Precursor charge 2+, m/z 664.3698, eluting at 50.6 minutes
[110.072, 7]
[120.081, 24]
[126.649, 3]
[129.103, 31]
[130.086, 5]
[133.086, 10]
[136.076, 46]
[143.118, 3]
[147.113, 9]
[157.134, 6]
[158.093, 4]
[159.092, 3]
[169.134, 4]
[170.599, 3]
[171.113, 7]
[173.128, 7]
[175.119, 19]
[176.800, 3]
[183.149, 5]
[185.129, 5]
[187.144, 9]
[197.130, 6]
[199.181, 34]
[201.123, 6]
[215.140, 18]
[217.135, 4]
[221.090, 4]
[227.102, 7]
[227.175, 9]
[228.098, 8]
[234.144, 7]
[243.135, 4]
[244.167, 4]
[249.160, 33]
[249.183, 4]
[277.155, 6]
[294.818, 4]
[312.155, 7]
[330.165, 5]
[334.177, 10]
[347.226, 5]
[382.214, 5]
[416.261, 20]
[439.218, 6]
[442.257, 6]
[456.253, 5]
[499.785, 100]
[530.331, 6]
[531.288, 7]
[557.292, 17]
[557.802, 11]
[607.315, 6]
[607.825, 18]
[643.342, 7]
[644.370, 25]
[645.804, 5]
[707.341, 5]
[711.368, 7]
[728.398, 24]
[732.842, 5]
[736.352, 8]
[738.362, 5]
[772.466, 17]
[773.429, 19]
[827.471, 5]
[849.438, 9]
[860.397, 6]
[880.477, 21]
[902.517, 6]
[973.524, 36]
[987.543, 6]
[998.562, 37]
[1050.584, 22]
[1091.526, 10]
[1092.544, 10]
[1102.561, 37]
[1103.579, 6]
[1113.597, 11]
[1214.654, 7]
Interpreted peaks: 175.12 (y1 +R); 416.26 (y3 +QI); 531.29 (y4 +D); 644.37 (y5 +L); 772.47 (y6 +K); 998.56 (y8 +PE); 499.79 (y8++); 1113.60 (y9 +D); 557.29 (y9++); 1214.65 (y10 +T); 607.83 (y10++); 215.14 (b2 +IT); 330.17 (b3 +D); 158.09 (y1-NH3); 442.26 (y7-H2O++); 197.13 (b2-H2O); 312.16 (b3-H2O); 187.14 (a2); 711.37 (PEKLDQ internal)
ID: ITDPEKLDQIR
Confidence: 90%
Other possibilities: none close
Molecular formula: C57H98N16O20
Bonds covered: 8 of 10
Neutral mass: 1326.725 Da
Order taken from the database: P4-E5, Q9-I10

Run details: The sample derives from Homo sapiens. Fragmentation by HCD.